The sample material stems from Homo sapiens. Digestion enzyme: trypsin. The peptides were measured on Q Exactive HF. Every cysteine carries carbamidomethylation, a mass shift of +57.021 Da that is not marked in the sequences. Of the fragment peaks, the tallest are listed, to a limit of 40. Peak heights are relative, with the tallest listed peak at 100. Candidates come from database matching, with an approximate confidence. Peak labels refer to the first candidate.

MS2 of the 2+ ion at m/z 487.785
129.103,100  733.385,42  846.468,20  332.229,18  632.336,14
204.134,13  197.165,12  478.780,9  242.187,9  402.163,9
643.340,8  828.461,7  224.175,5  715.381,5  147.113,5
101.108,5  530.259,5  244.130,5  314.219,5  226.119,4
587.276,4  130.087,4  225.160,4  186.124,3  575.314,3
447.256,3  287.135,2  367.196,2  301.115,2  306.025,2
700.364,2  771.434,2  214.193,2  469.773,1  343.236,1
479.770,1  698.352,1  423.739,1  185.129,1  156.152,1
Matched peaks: 101.108 (a1), 129.103 (y1-H2O), 130.087 (y1-NH3), 147.113 (y1), 186.124 (y2-H2O), 204.134 (y2), 214.193 (a2), 224.175 (b2-H2O), 225.160 (b2-NH3), 242.187 (b2), 244.130 (internal DK), 287.135 (internal TGGA), 301.115 (internal GGAD), 314.219 (y3-H2O), 332.229 (y3), 343.236 (b3), 367.196 (y8^2+), 423.739 (y9^2+), 447.256 (y4), 478.780 (precursor-H2O^2+), 575.314 (y6), 632.336 (y7), 643.340 (b7), 733.385 (y8), 771.434 (b8), 828.461 (b9), 846.468 (y9)
Peptide: KLTGGADKGK, almost certain, 99%
Formula: C41H75N13O14
Theoretical neutral mass: 973.5556 Da
Share of listed intensity explained: 86%
Cleavages seen: 8 of 9
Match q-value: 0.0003
Source protein: Nuclear protein localization protein 4 homolog (NPLOC4, Q8TAT6)
Location: 170-179
Organism: Homo sapiens
Measured neutral mass: 973.555 Da